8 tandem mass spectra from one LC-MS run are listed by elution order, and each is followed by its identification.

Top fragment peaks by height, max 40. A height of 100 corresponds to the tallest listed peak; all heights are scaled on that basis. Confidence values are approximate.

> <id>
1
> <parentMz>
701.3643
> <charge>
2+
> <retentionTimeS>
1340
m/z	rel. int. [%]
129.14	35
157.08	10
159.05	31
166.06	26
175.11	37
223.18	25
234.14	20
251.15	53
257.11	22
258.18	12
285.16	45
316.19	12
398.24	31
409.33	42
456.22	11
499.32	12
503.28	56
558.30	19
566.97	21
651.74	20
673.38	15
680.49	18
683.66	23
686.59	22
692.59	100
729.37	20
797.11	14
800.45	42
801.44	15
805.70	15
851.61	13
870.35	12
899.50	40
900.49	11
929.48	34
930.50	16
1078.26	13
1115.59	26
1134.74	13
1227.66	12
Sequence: VGLWEASRPGSSR (high, 99%)
Mods: none
Cleavages seen: 7 of 12
Explained peaks: 129.14 a2+; 157.08 b2+; 159.05 imm W; 175.11 y1+; 409.33 y8++; 456.22 b4+; 503.28 y5+; 566.97 y10++; 651.74 y12++; 692.59 precursor-H2O++; 729.37 y7-NH3+; 899.50 b8+; 900.49 b8+ isotope; 1115.59 y10-NH3+; 1227.66 b12+

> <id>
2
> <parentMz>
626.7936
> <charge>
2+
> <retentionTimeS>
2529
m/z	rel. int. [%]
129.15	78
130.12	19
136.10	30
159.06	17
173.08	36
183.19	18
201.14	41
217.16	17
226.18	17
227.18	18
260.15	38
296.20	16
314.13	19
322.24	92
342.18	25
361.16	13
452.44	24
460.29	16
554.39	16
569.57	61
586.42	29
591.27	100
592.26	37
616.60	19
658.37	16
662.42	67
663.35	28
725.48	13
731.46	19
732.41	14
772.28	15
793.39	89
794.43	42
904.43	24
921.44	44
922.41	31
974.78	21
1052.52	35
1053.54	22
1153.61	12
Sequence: VTMQMAPGDFR (high, 99%)
Mods: none
Cleavages seen: 7 of 10
Explained peaks: 173.08 a2+; 183.19 b2-H2O+; 201.14 b2+; 296.20 y5++; 314.13 b3-H2O+; 322.24 y2+; 452.44 y8-H2O++; 460.29 b4+; 591.27 y5+; 592.26 y5+ isotope; 662.42 y6+; 663.35 y6+ isotope; 793.39 y7+; 794.43 y7+ isotope; 904.43 y8-NH3+; 921.44 y8+; 922.41 y8+ isotope; 1052.52 y9+; 1053.54 y9+ isotope; 1153.61 y10+

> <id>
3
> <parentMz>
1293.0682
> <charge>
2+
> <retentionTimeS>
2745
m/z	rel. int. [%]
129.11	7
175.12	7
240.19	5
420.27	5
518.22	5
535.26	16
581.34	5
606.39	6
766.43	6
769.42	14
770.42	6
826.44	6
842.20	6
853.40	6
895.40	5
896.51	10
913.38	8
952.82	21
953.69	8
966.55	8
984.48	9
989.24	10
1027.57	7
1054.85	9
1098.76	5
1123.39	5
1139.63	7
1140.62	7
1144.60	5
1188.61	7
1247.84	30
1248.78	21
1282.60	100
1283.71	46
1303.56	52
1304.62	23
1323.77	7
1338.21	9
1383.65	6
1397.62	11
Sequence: KQYDAYGSAGFDPGTSSSGQGYWR (high, 99%)
Mods: none
Cleavages seen: 14 of 23
Explained peaks: 175.12 y1+; 240.19 b2-NH3+; 420.27 b3+; 518.22 b4-NH3+; 535.26 b4+; 581.34 y4+; 606.39 b5+; 766.43 y6+; 769.42 b6+; 770.42 b6+ isotope; 826.44 b7+; 853.40 y7+; 895.40 b8-H2O+; 896.51 b8-NH3+; 913.38 b8+; 966.55 b9-H2O+; 984.48 b9+; 1027.57 y9+; 1188.61 b11+; 1282.60 y12+; 1283.71 y12+ isotope; 1303.56 b12+; 1304.62 b12+ isotope; 1383.65 b13-NH3+; 1397.62 y13+

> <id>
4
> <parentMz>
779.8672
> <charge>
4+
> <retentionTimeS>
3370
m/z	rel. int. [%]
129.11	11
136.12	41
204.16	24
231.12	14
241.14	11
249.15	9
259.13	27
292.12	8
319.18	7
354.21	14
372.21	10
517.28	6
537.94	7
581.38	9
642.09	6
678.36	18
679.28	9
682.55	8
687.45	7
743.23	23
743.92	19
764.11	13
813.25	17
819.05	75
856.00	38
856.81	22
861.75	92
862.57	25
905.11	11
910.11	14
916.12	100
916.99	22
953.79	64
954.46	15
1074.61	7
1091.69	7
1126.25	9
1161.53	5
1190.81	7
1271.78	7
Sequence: EELYQNLTREQADYCVSHMKPYVDGK (high, 99%)
Mods: none
Cleavages seen: 12 of 25
Explained peaks: 129.11 y1-H2O+; 136.12 imm Y; 204.16 y2+; 231.12 a2+; 241.14 b2-H2O+; 259.13 b2+; 319.18 y3+; 354.21 b3-H2O+; 372.21 b3+; 517.28 b4-H2O+; 537.94 y9++; 581.38 y5+; 678.36 y6+; 679.28 y6+ isotope; 682.55 y12++; 743.23 y19+++; 764.11 y13++; 819.05 y21+++; 861.75 y22+++; 916.12 y23+++; 953.79 y24+++; 1074.61 y9+

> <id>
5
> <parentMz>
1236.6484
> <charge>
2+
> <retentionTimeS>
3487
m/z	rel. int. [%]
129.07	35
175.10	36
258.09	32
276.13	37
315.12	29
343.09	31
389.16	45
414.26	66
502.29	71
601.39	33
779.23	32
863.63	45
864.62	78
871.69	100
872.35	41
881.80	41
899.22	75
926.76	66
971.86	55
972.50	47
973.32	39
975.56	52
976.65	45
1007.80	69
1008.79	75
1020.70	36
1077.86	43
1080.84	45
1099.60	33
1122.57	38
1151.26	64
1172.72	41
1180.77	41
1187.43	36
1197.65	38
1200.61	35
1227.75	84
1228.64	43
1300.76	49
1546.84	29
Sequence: VENALNSIDSESNQEKLVLIEK (high, 99%)
Mods: none
Cleavages seen: 11 of 21
Explained peaks: 129.07 y1-H2O+; 276.13 y2+; 315.12 a3+; 343.09 b3+; 389.16 y3+; 414.26 b4+; 502.29 y4+; 601.39 y5+; 971.86 y8+; 1099.60 y9+; 1122.57 y20++; 1172.72 b11+; 1187.43 y21++; 1227.75 precursor-H2O++; 1300.76 y11+

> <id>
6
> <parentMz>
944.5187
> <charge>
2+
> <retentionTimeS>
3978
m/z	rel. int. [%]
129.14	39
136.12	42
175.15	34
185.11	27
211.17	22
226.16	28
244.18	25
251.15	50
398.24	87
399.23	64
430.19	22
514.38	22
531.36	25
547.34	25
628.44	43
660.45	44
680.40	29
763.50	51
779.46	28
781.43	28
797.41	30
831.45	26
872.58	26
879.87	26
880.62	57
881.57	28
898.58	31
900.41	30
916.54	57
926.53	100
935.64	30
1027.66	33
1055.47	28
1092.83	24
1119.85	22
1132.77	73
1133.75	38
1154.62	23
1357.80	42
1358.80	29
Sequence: ELNSSPQPYLVPFLKR (fairly high, 90%)
Mods: none
Cleavages seen: 6 of 15
Explained peaks: 136.12 imm Y; 175.15 y1+; 226.16 b2-NH3+; 398.24 y3-H2O+; 514.38 b5-NH3+; 531.36 b5+; 628.44 b6+; 660.45 y5+; 872.58 y7+; 935.64 precursor-H2O++; 1132.77 y9+; 1133.75 y9+ isotope; 1357.80 y11+; 1358.80 y11+ isotope

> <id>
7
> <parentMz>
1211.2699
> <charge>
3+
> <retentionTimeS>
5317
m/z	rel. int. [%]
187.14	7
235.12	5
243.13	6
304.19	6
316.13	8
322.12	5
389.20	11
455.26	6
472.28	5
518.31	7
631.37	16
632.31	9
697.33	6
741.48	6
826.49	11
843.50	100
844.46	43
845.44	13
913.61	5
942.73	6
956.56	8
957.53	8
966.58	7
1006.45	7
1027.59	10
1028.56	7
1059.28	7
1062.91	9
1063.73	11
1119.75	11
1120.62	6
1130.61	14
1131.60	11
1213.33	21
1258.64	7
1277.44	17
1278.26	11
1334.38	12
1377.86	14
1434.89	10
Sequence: VSFSSSGLNSLEGEINKGPNVSGLQCAIPDLENQK (fairly high, 90%)
Mods: none
Cleavages seen: 15 of 34
Explained peaks: 187.14 b2+; 389.20 y3+; 518.31 y4+; 631.37 y5+; 826.49 y7-NH3+; 843.50 y7+; 844.46 y7+ isotope; 913.61 y17++; 956.56 y8+; 966.58 b10+; 1027.59 y9+; 1028.56 y9+ isotope; 1059.28 b21++; 1062.91 y20++; 1119.75 y21++; 1130.61 y10+; 1131.60 y10+ isotope; 1258.64 y11+; 1277.44 y24++

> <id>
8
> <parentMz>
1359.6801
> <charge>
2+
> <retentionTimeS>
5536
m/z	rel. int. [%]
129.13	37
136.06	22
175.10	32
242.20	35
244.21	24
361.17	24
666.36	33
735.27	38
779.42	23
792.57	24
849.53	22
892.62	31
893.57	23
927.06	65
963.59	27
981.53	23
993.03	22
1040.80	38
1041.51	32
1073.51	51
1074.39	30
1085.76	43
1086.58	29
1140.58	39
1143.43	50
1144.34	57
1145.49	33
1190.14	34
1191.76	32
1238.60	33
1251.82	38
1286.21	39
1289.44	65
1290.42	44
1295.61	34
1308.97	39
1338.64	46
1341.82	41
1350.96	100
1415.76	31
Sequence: LQYSQDMPNLLADEHALIASYVAR (fairly high, 90%)
Mods: none
Cleavages seen: 9 of 23
Explained peaks: 136.06 imm Y; 175.10 y1+; 242.20 b2+; 666.36 y6+; 735.27 b6+; 779.42 y7+; 849.53 b7-NH3+; 892.62 y8+; 893.57 y8+ isotope; 927.06 y17++; 963.59 y9+; 1350.96 precursor-H2O++; 1415.76 y13+

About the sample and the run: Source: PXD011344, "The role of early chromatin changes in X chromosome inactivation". Source organism: Mus musculus. The study examines the order of chromatin and transcription changes during X chromosome loss of activity, induced by doxycycline-driven Xist expression in female mouse embryonic stem cells. To find HDAC3 interaction partners, anti-FLAG immunoprecipitations from endogenously 3xFLAG-tagged HDAC3 cells were compared with untagged parental cells by label-free mass spectrometry, in five replicates each. Recorded for this sample: strain: TX1072 female embryonic stem cell line or derived clone; material: embryonic stem cell nuclear extract; extract: anti-FLAG immunoprecipitation, on-bead digest. Cleavage enzyme: trypsin. Fragmentation by HCD; spectra measured on Orbitrap Fusion. Fragment m/z values are accurate only to about 0.5.